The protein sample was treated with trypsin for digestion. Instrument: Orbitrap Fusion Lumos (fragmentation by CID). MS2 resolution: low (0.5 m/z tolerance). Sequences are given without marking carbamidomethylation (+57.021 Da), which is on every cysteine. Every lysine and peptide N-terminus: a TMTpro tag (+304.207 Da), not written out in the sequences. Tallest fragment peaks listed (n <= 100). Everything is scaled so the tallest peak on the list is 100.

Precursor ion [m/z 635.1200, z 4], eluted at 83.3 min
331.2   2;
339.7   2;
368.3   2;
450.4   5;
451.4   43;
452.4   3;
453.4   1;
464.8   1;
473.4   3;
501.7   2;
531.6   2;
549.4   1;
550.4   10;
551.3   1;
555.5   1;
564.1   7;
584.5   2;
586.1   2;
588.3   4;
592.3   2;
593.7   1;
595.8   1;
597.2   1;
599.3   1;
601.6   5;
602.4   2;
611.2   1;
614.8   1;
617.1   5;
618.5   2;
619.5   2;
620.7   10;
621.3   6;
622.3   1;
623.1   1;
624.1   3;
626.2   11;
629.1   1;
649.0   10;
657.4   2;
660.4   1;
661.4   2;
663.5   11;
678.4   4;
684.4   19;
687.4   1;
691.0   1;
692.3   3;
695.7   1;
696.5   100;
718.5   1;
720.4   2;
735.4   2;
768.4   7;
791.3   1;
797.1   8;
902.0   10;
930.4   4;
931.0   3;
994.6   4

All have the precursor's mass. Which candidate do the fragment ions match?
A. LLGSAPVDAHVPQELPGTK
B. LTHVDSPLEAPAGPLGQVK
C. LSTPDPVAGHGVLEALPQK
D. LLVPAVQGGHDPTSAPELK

Answer B: LTHVDSPLEAPAGPLGQVK. Ion types: b and y; matched: 4 for A, 19 for B, 5 for C and 4 for D.

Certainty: high
Peak annotations: 451.4 is y1 | 684.4 is b10^2+ | 649.0 is b9^2+ | 550.4 is y2 | 902.0 is b15^2+ | 797.1 is b13^2+ | 768.4 is b12^2+ | 621.3 is y10^2+ | 678.4 is y3 | 994.6 is b17^2+ | 452.4 is y1 13C | 473.4 is y6^2+ | 339.7 is y3^2+ | 368.3 is y4^2+ | 551.3 is y2 13C